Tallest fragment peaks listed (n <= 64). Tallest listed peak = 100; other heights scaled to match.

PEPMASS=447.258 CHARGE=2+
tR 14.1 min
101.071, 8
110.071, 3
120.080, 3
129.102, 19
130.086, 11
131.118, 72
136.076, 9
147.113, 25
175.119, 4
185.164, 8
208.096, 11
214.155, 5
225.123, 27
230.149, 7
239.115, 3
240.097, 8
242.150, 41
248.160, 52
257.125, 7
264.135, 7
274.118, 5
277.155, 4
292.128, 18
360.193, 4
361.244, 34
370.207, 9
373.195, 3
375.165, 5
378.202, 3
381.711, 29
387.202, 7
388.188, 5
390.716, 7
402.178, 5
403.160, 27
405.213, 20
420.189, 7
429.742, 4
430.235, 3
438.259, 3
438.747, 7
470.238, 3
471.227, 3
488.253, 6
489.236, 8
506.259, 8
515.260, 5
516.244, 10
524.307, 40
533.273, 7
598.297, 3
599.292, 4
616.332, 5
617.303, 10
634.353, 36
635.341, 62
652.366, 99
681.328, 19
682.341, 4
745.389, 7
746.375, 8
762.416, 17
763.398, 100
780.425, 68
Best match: LQQYLTK
Confidence in the match: 99%
Formula: C41H68N10O12
Calculated monoisotopic mass: 892.5018 Da
Intensity explained: 76%
Bonds covered: 6 of 6
Species: Akkermansia muciniphila
Measured neutral mass: 892.501 Da
Order not fixed by the main ion series: none
Peak labels: immonium Q 101.071; y1-H2O 129.102; y1-NH3 130.086; immonium Y 136.076; y1 147.113; a2 214.155; b2-NH3 225.123; y2-H2O 230.149; b2 242.150; y2 248.160; int QQ 257.125; int QY-CO 264.135; int YL 277.155; int QY 292.128; int YLT-H2O 360.193; y3 361.244; b3 370.207; int YLT 378.202; y6-H2O^2+ 381.711; y6^2+ 390.716; int QYL 405.213; int QQY 420.189; parent-NH3^2+ 438.747; int QYLT 506.259; b4-H2O 515.260; b4-NH3 516.244; y4 524.307; b4 533.273; y5-H2O 634.353; y5-NH3 635.341; y5 652.366; y6-H2O 762.416; y6-NH3 763.398; y6 780.425

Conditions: Source organism: Akkermansia muciniphila ATCC BAA-835. Sample conditions: strain: MucT (ATCC BAA-835); material: cells; medium: basal medium; treatment: vehicle control; time: 21 h. Digestion was done with trypsin. Mass spectrometer: Orbitrap Exploris 480. Fragmentation method: HCD.